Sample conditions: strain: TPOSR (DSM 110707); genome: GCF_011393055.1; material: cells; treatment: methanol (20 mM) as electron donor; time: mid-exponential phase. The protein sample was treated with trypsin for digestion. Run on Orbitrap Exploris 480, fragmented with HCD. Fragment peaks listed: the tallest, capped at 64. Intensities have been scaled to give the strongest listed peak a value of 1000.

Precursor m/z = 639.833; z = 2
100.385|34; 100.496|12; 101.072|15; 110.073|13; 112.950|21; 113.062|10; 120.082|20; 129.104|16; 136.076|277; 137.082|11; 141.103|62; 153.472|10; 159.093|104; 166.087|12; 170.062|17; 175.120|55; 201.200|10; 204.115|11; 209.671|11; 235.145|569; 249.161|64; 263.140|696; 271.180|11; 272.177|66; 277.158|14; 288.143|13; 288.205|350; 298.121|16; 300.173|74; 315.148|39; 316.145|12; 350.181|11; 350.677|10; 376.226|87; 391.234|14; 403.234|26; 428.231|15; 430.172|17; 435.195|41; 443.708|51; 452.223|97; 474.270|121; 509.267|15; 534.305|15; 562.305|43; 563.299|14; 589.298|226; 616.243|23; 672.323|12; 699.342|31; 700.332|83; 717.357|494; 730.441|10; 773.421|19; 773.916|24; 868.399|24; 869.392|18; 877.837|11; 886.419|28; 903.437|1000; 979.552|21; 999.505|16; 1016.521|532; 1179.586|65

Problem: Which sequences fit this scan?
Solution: VYIWQDADLR
Est. probability: 0.99

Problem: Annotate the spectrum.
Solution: immonium Q = 101.072; immonium Y = 136.076; immonium W = 159.093; y1 = 175.120; a2 = 235.145; YI-28 internal = 249.161; b2 = 263.140; y2-17 = 271.180; IW-28 internal = 272.177; YI internal = 277.158; y2 = 288.205; IW internal = 300.173; WQ internal = 315.148; y6-18^2 = 350.181; b3 = 376.226; y3 = 403.234; IWQ internal = 428.231; WQD internal = 430.172; y7-17^2 = 443.708; y7^2 = 452.223; y4 = 474.270; b4 = 562.305; y5 = 589.298; y6-18 = 699.342; y6-17 = 700.332; y6 = 717.357; y7-17 = 886.419; y7 = 903.437; y8 = 1016.521; y9 = 1179.586

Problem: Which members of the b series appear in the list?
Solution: b2, b3 and b4.

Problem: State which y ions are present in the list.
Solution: y1, y2, y3, y4, y5, y6, y7, y8 and y9.